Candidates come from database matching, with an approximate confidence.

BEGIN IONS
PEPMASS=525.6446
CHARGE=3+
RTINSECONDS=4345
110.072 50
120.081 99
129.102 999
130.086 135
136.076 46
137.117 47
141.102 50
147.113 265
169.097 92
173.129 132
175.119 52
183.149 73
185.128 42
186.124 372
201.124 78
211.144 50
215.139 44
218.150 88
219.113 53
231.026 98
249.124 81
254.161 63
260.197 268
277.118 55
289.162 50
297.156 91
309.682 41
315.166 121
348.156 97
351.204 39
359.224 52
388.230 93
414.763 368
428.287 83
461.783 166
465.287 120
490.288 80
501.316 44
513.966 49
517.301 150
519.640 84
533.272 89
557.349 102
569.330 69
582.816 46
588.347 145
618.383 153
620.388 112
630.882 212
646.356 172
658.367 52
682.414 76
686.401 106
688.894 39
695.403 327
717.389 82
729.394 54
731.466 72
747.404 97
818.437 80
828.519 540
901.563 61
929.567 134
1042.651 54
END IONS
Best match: GKEFALTPIKTELK (near certain)
Mods: none
Elemental formula: C73H123N17O21
Bond coverage: 11 of 13
Organism: Drosophila melanogaster
Measured neutral mass: 1573.912 Da
Matched peaks: 129.102 (y1-H2O), 828.519 (y7), 186.124 (b2), 414.763 (y7++), 695.403 (y12++), 260.197 (y2), 147.113 (y1), 630.882 (y11++), 646.356 (b6), 618.383 (y5), 130.086 (y1-NH3), 929.567 (y8), 315.166 (b3), 465.287 (y8++), 686.401 (y12-H2O++), 557.349 (y10++), 120.081 (F immonium), 348.156 (int EFA), 747.404 (b7), 169.097 (b2-NH3), 297.156 (b3-H2O), 533.272 (b5), 519.640 (prec-H2O+++), 249.124 (int EF-CO), 490.288 (y4), 682.414 (int PIKTEL), 183.149 (int PI-CO), 731.466 (y6), 569.330 (int PIKTE), 277.118 (int EF), 1042.651 (y9), 729.394 (b7-H2O), 219.113 (int FA), 658.367 (b12++), 211.144 (int PI), 215.139 (int LT), 185.128 (int AL)

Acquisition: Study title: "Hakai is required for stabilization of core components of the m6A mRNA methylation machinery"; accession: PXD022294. Sampled organism(s): Drosophila melanogaster. Sample conditions: strain: S2R+; material: cells; silac mix: Hakai knockdown (heavy) vs lacZ control knockdown (light), forward. Protease for the digest: trypsin. Precursors were fragmented using HCD; instrument: Q Exactive Plus.